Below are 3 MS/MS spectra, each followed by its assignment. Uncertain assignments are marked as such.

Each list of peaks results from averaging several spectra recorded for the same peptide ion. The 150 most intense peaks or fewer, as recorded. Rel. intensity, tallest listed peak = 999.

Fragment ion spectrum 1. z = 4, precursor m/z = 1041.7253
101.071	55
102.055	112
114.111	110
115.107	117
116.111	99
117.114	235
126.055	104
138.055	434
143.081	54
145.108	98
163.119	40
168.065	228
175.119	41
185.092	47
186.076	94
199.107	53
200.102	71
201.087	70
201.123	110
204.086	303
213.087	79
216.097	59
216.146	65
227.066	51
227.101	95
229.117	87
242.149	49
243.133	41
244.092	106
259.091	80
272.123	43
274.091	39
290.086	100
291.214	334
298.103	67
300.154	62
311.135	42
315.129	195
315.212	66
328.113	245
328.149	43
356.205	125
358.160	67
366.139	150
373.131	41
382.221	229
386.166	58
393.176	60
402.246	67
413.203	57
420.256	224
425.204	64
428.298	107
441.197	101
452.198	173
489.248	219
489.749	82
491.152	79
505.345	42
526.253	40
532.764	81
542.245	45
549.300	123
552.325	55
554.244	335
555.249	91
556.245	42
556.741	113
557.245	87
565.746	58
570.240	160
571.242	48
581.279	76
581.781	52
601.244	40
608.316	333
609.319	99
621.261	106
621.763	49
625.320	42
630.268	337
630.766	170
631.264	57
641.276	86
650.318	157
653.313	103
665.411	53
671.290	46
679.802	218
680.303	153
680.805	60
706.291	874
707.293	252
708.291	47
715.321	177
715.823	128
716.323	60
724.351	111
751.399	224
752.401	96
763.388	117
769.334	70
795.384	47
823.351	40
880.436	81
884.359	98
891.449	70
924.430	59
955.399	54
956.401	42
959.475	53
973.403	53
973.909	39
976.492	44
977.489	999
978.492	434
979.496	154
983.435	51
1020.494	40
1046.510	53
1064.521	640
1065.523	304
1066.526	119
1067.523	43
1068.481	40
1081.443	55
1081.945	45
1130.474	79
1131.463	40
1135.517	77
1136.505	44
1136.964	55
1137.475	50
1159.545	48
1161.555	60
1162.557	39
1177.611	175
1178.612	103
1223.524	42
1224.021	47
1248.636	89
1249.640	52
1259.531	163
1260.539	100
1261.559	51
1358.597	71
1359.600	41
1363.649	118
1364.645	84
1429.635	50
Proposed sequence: [iTRAQ4plex]-APS[Phospho]PEPPTEEVAAETNSTPDDLEAQDALSPETTEEK[iTRAQ4plex]
Estimated probability: 0.90
Intensity explained: 64%
Bond coverage: 14 of 35
Peak annotations: 291.214: y(1), 420.256: y(2), 549.300: y(3), 751.399: y(5), 880.436: y(6), 977.489: y(7), 489.248: y(7)^2, 1064.521: y(8), 532.764: y(8)^2, 1177.611: y(9), 1248.636: y(10), 216.146: b(1), 706.291: b(5), 1259.531: b(10), 1358.597: b(11), 1429.635: b(12), 402.246: y(2)-H2O, 959.475: y(7)-H2O, 1046.510: y(8)-H2O, 382.221: b(3)-H3PO4, 608.316: b(5)-H3PO4, 983.435: b(8)-H2O, 1161.555: b(10)-H3PO4, 452.198: a(3), 143.081: internal-AA, 185.092: internal-SP, 199.107: internal-PT, 200.102: internal-AQ, 201.087: internal-AE, 201.123: internal-LS, 213.087: internal-PD, 216.097: internal-TN, 227.101: internal-PE, 229.117: internal-EV, 242.149: internal-VAA, 243.133: internal-LE, 244.092: internal-QD, 259.091: internal-EE, 272.123: internal-AAE, 300.154: internal-EVA, 315.129: internal-AQD, 328.113: internal-PDD, 328.149: internal-PTE, 358.160: internal-EEV, 386.166: internal-AQDA, 425.204: internal-EPPT, 441.197: internal-PDDL, 491.152: internal-PS[Phospho]PE, 554.244: internal-PPTEE, 570.240: internal-PDDLE, 641.276: internal-PDDLEA, 653.313: internal-PPTEEV, 101.071: Imm-Q, 102.055: Imm-E, 145.108: intact tag, 114.111: reporter ion, 115.107: reporter ion, 116.111: reporter ion, 117.114: reporter ion, 489.749: y(7)^2 M+1, 555.249: internal-PPTEE M+1, 556.245: internal-PPTEE M+2, 571.242: internal-PDDLE M+1, 609.319: b(5)-H3PO4 M+1, 707.293: b(5) M+1, 708.291: b(5) M+2, 752.401: y(5) M+1, 978.492: y(7) M+1, 979.496: y(7) M+2, 1065.523: y(8) M+1, 1066.526: y(8) M+2, 1067.523: y(8) M+3, 1162.557: b(10)-H3PO4 M+1, 1178.612: y(9) M+1, 1249.640: y(10) M+1, 1260.539: b(10) M+1, 1261.559: b(10) M+2, 1359.600: b(11) M+1

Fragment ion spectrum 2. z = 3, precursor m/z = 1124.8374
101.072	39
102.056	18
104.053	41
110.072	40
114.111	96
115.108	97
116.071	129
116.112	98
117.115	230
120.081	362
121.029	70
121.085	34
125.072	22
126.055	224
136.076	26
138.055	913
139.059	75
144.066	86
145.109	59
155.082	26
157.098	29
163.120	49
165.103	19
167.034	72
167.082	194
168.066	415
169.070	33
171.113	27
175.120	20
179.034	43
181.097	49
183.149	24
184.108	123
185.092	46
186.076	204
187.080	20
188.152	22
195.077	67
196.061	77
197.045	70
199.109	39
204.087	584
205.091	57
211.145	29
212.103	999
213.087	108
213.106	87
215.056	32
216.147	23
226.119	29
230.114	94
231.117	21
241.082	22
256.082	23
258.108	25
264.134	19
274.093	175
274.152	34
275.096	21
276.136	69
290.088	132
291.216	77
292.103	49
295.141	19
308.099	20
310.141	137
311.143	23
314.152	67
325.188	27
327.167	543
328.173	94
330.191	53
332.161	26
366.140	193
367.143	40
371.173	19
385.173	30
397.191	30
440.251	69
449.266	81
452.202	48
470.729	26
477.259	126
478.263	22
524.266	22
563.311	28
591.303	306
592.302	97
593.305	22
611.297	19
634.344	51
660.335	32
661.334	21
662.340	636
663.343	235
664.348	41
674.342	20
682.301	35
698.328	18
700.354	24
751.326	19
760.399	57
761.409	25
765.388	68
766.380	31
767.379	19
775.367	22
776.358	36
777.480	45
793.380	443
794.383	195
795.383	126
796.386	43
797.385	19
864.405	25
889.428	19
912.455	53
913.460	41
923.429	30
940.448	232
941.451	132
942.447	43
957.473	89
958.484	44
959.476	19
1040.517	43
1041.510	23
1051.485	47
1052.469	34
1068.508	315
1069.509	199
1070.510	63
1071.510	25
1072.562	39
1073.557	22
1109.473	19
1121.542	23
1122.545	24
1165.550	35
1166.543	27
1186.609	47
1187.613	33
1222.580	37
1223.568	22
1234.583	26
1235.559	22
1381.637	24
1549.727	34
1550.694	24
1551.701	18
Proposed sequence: [iTRAQ4plex]-ANFNAMFQPSFPTEGPGFS[Phospho]PSSHC[Carbamidomethyl]LLPNP
Estimated probability: 0.75
Alternative assignments: [iTRAQ4plex]-ANFNAMFQPS[Phospho]FPTEGPGFSPSSHC[Carbamidomethyl]LLPNP, probability 0.05
The fragments leave the site open.
Peak annotations (top candidate): 230.114: y(2), 327.167: y(3), 440.251: y(4), 1121.542: y(10), 216.147: b(1), 330.191: b(2), 477.259: b(3), 591.303: b(4), 662.340: b(5), 793.380: b(6), 940.448: b(7), 1068.508: b(8), 212.103: y(2)-H2O, 213.087: y(2)-NH3, 310.141: y(3)-NH3, 775.367: b(6)-H2O, 776.358: b(6)-NH3, 923.429: b(7)-NH3, 1051.485: b(8)-NH3, 1234.583: b(10)-H2O, 1235.559: b(10)-NH3, 188.152: a(1), 449.266: a(3), 563.311: a(4), 634.344: a(5), 765.388: a(6), 912.455: a(7), 1040.517: a(8), 314.152: internal-PSF-H2O, 325.188: internal-LPN, 332.161: internal-PSF, 385.173: internal-PTEG, 524.266: internal-HC[Carbamidomethyl]LL, 682.301: internal-PSSHC[Carbamidomethyl]L, 101.072: Imm-Q, 102.056: Imm-E, 104.053: Imm-M, 110.072: Imm-H, 120.081: Imm-F, 145.109: intact tag, 114.111: reporter ion, 115.108: reporter ion, 116.112: reporter ion, 117.115: reporter ion, 121.085: Imm-F M+1, 213.106: y(2)-H2O M+1, 231.117: y(2) M+1, 311.143: y(3)-NH3 M+1, 328.173: y(3) M+1, 478.263: b(3) M+1, 592.302: b(4) M+1, 593.305: b(4) M+2, 663.343: b(5) M+1, 664.348: b(5) M+2, 766.380: a(6) M+1, 767.379: a(6) M+2, 794.383: b(6) M+1, 795.383: b(6) M+2, 796.386: b(6) M+3, 913.460: a(7) M+1, 941.451: b(7) M+1, 942.447: b(7) M+2, 1041.510: a(8) M+1, 1069.509: b(8) M+1, 1070.510: b(8) M+2, 1071.510: b(8) M+3, 1122.545: y(10) M+1

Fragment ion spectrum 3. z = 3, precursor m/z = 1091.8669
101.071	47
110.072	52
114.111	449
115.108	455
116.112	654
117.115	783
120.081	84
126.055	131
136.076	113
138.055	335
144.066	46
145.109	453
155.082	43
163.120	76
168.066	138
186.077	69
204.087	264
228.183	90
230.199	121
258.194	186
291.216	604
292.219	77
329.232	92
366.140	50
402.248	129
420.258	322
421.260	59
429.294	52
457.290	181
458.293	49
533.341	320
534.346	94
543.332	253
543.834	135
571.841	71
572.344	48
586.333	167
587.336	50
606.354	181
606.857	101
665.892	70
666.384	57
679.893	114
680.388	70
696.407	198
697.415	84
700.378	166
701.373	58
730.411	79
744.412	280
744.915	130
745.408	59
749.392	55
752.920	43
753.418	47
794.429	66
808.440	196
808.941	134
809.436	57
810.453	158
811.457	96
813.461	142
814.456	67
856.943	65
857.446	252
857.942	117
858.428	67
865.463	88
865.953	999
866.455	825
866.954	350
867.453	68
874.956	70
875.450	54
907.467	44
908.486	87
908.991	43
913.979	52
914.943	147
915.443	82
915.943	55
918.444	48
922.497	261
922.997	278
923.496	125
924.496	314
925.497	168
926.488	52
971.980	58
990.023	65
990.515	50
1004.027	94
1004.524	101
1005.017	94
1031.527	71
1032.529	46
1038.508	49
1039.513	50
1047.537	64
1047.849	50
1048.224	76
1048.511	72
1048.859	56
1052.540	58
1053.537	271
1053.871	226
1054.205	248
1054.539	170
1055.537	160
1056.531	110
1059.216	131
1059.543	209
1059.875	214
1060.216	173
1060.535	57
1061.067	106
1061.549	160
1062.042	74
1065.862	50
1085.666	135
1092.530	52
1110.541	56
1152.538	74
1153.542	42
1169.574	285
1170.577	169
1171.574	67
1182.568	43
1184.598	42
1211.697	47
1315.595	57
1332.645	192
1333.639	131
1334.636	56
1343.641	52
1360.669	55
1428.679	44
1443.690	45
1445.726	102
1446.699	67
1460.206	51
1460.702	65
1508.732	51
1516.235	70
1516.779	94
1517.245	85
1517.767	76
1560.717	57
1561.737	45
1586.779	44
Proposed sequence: [iTRAQ4plex]-LAQENLK[iTRAQ4plex]GS[Phospho]FEQDLYNMNNYLEK[iTRAQ4plex]
Estimated probability: 0.99
Intensity explained: 70%
Bond coverage: 17 of 22
Peak annotations: 291.216: y(1), 420.258: y(2), 533.341: y(3), 696.407: y(4), 810.453: y(5), 924.496: y(6), 1169.574: y(8), 1332.645: y(9), 1445.726: y(10), 258.194: b(1), 329.232: b(2), 457.290: b(3), 586.333: b(4), 700.378: b(5), 813.461: b(6), 1085.666: b(7), 543.332: b(7)^2, 571.841: b(8)^2, 914.943: b(13)^2, 402.248: y(2)-H2O, 907.467: y(6)-NH3, 1038.508: y(7)-NH3, 1152.538: y(8)-NH3, 1211.697: b(9)-H3PO4, 606.354: b(9)-H3PO4^2, 679.893: b(10)-H3PO4^2, 744.412: b(11)-H3PO4^2, 808.440: b(12)-H3PO4^2, 865.953: b(13)-H3PO4^2, 922.497: b(14)-H3PO4^2, 1004.027: b(15)-H3PO4^2, 230.199: a(1), 429.294: a(3), 1059.216: prec-H3PO4^3, 101.071: Imm-Q, 120.081: Imm-F, 136.076: Imm-Y, 145.109: intact tag, 114.111: reporter ion, 115.108: reporter ion, 116.112: reporter ion, 117.115: reporter ion, 292.219: y(1) M+1, 421.260: y(2) M+1, 458.293: b(3) M+1, 534.346: y(3) M+1, 543.834: b(7)^2 M+1, 572.344: b(8)^2 M+1, 587.336: b(4) M+1, 606.857: b(9)-H3PO4^2 M+1, 680.388: b(10)-H3PO4^2 M+1, 697.415: y(4) M+1, 701.373: b(5) M+1, 744.915: b(11)-H3PO4^2 M+1, 745.408: b(11)-H3PO4^2 M+2, 808.941: b(12)-H3PO4^2 M+1, 809.436: b(12)-H3PO4^2 M+2, 811.457: y(5) M+1, 814.456: b(6) M+1, 866.455: b(13)-H3PO4^2 M+1, 866.954: b(13)-H3PO4^2 M+2, 867.453: b(13)-H3PO4^2 M+3, 915.443: b(13)^2 M+1, 915.943: b(13)^2 M+2, 922.997: b(14)-H3PO4^2 M+1, 923.496: b(14)-H3PO4^2 M+2, 925.497: y(6) M+1, 926.488: y(6) M+2, 1004.524: b(15)-H3PO4^2 M+1, 1005.017: b(15)-H3PO4^2 M+2, 1039.513: y(7)-NH3 M+1, 1059.543: prec-H3PO4^3 M+1, 1059.875: prec-H3PO4^3 M+2, 1060.216: prec-H3PO4^3 M+3, 1153.542: y(8)-NH3 M+1, 1170.577: y(8) M+1, 1171.574: y(8) M+2, 1333.639: y(9) M+1, 1334.636: y(9) M+2

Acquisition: Sampled organism(s): Mus musculus. How were the ions fragmented? By HCD.